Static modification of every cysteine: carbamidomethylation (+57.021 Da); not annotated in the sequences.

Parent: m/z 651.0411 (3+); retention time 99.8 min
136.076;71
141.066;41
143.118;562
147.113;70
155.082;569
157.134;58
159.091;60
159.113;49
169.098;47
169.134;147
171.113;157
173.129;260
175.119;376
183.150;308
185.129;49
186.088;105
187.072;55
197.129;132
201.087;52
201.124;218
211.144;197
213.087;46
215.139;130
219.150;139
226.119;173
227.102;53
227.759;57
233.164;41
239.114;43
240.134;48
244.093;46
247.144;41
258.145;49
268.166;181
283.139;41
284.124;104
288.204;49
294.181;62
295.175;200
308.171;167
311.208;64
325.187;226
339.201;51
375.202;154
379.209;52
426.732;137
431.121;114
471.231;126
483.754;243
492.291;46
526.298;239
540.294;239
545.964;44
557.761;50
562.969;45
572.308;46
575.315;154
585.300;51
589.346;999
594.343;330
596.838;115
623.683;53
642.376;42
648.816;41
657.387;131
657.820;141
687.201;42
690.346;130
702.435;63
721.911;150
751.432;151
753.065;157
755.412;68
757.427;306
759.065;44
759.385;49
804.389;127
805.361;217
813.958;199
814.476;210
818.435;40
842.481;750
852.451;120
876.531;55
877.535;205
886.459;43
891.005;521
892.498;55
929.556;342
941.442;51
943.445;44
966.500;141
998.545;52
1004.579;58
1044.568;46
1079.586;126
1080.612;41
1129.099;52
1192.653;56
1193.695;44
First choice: GIPGLAELRDNLLPLGFR [0.99]
Modified residues: none; Molecular formula: C89H147N25O24; Monoisotopic mass: 1950.1051 Da; Explained intensity: 40%; Bonds covered: 13 of 17; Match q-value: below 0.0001; Protein: Non-haem dioxygenase N-terminal domain-containing protein (MXAN_7307, Q1CW03); Location: 142-159; Organism: Myxococcus xanthus; Precursor neutral mass: 1950.101 Da
Marked peaks: 143.118 -> a2, 171.113 -> b2, 175.119 -> y1, 268.166 -> b3, 295.175 -> y5++, 325.187 -> b4, 339.201 -> int. PGLA, 379.209 -> y3, 492.291 -> y4, 589.346 -> y5, 594.343 -> y16+++, 657.387 -> y11++, 702.435 -> y6, 721.911 -> y12++, 751.432 -> b8, 757.427 -> y13++, 842.481 -> y15++, 891.005 -> y16++, 929.556 -> y8

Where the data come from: The sample was taken from Myxococcus xanthus DK 1622. Recorded for this sample: strain: DK1622 derivative. The proteins had been digested by trypsin. Note that the instrument was Q Exactive.